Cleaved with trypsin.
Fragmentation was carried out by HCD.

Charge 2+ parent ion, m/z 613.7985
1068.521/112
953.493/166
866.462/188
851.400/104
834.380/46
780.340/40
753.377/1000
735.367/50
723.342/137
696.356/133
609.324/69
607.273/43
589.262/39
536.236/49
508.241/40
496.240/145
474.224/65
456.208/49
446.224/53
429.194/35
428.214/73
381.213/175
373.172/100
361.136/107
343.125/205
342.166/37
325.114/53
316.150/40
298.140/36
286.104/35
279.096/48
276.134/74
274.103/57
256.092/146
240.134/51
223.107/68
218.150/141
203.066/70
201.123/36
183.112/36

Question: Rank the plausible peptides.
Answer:
1) GTDSIGSIDYAK (99%)

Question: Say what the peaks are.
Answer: 201.123 = y2-NH3 | 203.066 = internal DS | 218.150 = y2 | 256.092 = b3-H2O | 274.103 = b3 | 279.096 = internal DY | 298.140 = internal DSI-H2O | 316.150 = internal DSI | 343.125 = b4-H2O | 361.136 = b4 | 373.172 = internal DSIG | 381.213 = y3 | 446.224 = a5 | 456.208 = b5-H2O | 474.224 = b5 | 496.240 = y4 | 609.324 = y5 | 696.356 = y6 | 735.367 = y7-H2O | 753.377 = y7 | 866.462 = y8 | 953.493 = y9 | 1068.521 = y10

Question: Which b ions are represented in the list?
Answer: b3, b4 and b5.

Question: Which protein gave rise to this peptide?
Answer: Peptidase, M16 family (CT1548, Q8KC77), residues 77 to 88.